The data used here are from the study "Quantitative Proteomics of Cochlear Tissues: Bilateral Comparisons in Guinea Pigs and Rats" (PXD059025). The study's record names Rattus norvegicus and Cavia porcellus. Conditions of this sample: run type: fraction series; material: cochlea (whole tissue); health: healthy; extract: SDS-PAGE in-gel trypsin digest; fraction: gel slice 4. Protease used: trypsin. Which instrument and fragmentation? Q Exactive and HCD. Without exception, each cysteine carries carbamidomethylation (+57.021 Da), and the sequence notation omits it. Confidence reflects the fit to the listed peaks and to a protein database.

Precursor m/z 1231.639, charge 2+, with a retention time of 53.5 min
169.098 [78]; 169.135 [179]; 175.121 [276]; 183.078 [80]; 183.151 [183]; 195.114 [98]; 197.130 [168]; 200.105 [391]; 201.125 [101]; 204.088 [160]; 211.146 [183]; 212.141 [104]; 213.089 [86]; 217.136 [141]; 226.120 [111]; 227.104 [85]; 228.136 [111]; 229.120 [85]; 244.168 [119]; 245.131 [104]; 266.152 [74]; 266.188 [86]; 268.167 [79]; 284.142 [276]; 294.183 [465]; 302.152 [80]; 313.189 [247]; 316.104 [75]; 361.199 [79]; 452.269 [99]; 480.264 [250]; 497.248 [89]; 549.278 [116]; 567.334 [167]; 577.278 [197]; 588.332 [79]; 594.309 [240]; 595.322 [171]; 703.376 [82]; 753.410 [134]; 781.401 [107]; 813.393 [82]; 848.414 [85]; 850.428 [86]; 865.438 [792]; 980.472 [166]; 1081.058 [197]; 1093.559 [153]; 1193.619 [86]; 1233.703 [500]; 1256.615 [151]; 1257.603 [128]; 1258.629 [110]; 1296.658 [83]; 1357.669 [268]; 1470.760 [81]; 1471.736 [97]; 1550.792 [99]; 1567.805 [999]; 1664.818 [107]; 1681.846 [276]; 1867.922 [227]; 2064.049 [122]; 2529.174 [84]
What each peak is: y1 +R = 175.121, y2 +W = 361.199, y4 +NL = 588.332, y6 +YN = 865.438, y7 +D = 980.472, y8 +L = 1093.559, y9 +Y = 1256.615, y10 +T = 1357.669, y11 +I = 1470.760, y12 +P = 1567.805, y13 +N = 1681.846, y14 +W = 1867.922, y16 +PV = 2064.049, y17++ +P = 1081.058, b3 +GPF = 302.152, b6 +PPV = 595.322, b7 +W = 781.401, y6-NH3 = 848.414, y12-NH3 = 1550.792, y13-NH3 = 1664.818, b3-H2O = 284.142, a6 = 567.334, a7 = 753.410, int. PV-CO = 169.135, int. PI-CO = 183.151, int. PP = 195.114, int. PV = 197.130, int. LD-CO = 201.125, int. PI = 211.146, int. PF-CO = 217.136, int. NL = 228.136, int. LD = 229.120, int. PF = 245.131, int. PPV = 294.183, int. PPVW = 480.264, int. PPVWN = 594.309, int. PITYLD = 703.376
Best candidate: GPFPPVWNPITYLDYNNLWR (0.99)
Modifications: none
Monoisotopic mass: 2461.2219 Da
Share of listed intensity explained: 68%
Bond coverage: 14 of 19
From protein: Amine oxidase [flavin-containing] B (Maob, P19643)
Measured neutral mass: 2461.263 Da